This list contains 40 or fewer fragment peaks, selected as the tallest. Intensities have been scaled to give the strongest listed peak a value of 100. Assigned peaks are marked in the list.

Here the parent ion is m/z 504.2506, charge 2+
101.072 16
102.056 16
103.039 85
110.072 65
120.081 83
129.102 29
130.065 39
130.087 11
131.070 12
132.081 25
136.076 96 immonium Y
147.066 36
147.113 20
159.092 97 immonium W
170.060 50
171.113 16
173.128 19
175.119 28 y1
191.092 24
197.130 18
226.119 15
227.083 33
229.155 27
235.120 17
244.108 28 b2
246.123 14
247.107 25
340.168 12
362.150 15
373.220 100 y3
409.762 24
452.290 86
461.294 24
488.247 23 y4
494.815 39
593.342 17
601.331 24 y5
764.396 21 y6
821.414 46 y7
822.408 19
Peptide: WGYIDPTR
Confidence in the match: confident, 99%
Chemical formula: C47H66N12O13; Intensity explained: 33%; Bond coverage: 6 of 7; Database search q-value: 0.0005; Neutral mass: 1006.487 Da; Residues whose order the peaks leave open: P6-T7

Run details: Protease: trypsin. Fragmentation was carried out by HCD, with Q Exactive HF as the instrument.